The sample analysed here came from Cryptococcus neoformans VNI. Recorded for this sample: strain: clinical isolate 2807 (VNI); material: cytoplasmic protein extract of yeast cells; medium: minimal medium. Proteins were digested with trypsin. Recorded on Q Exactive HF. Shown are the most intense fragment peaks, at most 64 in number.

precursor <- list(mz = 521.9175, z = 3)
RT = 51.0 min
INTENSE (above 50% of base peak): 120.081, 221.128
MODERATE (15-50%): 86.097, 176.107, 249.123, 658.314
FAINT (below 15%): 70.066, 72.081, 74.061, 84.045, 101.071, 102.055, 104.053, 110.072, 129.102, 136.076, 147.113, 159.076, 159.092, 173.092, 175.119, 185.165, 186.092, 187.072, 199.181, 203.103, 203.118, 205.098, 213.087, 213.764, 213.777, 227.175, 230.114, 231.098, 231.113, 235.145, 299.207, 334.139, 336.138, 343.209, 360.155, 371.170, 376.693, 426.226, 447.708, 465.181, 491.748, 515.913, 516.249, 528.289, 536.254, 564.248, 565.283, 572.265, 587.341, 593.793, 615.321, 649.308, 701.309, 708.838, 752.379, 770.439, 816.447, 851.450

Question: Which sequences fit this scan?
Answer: FTEGFMVHSGQPAR
Reliability: confident
Also possible: none

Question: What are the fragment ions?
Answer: 70.066 -> imm(P), 72.081 -> imm(V), 74.061 -> imm(T), 84.045 -> imm(E-H2O), 101.071 -> imm(Q), 102.055 -> imm(E), 104.053 -> imm(M), 110.072 -> imm(H), 120.081 -> imm(F), 159.076 -> int(EG-CO), 175.119 -> y1, 187.072 -> int(EG), 203.103 -> int(TE-CO), 205.098 -> int(GF), 213.087 -> int(TE-H2O), 221.128 -> a2, 231.098 -> int(TE), 231.113 -> b2-H2O, 249.123 -> b2, 334.139 -> int(EGF), 336.138 -> int(GFM), 343.209 -> y3, 360.155 -> b3-H2O, 376.693 -> y7++, 426.226 -> y8++, 465.181 -> int(EGFM), 491.748 -> y9++, 515.913 -> precursor-H2O+++, 516.249 -> precursor-H2O+++ iso1, 528.289 -> y5, 564.248 -> b5-H2O, 565.283 -> y10++, 593.793 -> y11++, 615.321 -> y6, 649.308 -> y12-H2O++, 658.314 -> y12++, 708.838 -> y13++, 752.379 -> y7, 851.450 -> y8

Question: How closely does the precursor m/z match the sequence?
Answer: From the calculated m/z, 521.9173, an error of +0.4 ppm follows.

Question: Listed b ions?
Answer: b2.

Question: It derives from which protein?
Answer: 40S ribosomal protein S3 (CNAG_00116, J9VD88), residues 154 to 167.